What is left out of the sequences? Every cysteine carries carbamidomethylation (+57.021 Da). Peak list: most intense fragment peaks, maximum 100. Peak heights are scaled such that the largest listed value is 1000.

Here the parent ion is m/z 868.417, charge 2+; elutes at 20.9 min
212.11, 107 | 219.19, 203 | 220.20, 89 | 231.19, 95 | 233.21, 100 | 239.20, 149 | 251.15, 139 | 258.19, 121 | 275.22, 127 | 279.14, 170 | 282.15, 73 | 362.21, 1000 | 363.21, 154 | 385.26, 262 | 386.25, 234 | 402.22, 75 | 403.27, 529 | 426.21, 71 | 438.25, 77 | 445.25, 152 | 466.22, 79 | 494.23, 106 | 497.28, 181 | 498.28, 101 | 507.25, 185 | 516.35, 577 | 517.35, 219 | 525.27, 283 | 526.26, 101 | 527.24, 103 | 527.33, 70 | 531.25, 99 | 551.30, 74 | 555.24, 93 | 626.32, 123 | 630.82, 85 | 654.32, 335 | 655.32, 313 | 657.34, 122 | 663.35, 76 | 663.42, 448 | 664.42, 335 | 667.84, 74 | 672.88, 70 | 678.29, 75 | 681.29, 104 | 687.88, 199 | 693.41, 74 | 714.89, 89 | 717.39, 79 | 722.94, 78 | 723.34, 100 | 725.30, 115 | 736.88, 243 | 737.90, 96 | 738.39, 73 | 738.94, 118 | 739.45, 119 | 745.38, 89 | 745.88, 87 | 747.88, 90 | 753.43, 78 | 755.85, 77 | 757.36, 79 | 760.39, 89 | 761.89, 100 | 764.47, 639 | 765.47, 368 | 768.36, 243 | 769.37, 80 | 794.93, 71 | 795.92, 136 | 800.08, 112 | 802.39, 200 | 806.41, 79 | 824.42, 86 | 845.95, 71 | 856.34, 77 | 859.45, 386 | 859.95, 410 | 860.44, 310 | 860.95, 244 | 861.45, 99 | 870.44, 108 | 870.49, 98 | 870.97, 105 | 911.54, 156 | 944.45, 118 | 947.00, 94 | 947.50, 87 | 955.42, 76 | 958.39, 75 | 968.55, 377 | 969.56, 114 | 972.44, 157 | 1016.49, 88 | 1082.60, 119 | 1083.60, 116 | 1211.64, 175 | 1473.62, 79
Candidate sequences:
* FVDYENGFTFLQQK: very high, 99%
Modifications: none | Chemical formula: C82H114N18O24 | Matched intensity: 51% | Bond coverage: 12 of 13 | Source protein: Vacuolar morphogenesis protein 6 (VAM6, Q07468) | Position in protein: 337-350 | Species: Saccharomyces cerevisiae | Neutral mass: 1734.819 Da
Ions assigned: y2 275.22, y3 403.27, y4 516.35, y5 663.42, y6 764.47, y7 911.54, y8 968.55, y9 1082.60, y10 1211.64, y11++ 687.88, y12++ 745.38, y13++ 794.93, b3 362.21, b4 525.27, b5 654.32, b6 768.36, b8 972.44, y2-NH3 258.19, y3-H2O 385.26, b4-H2O 507.25, b8-NH3 955.42, a2 219.19, a4 497.28, a5 626.32, a8 944.45, precursor-H2O++ 859.45, b3 iso1 363.21, y4 iso1 517.35, b4 iso1 526.26, y6 iso1 765.47, b6 iso1 769.37, y8 iso1 969.56

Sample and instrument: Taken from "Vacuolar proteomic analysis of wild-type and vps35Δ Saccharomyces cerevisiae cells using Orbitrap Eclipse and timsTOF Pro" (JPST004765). Sample source (organism): Saccharomyces cerevisiae. Recorded for this sample: strain: BY4741; material: isolated vacuoles; genotype: vps35 deletion; time: stationary phase. The digest was prepared with trypsin. Fragment tolerance: 0.5 m/z.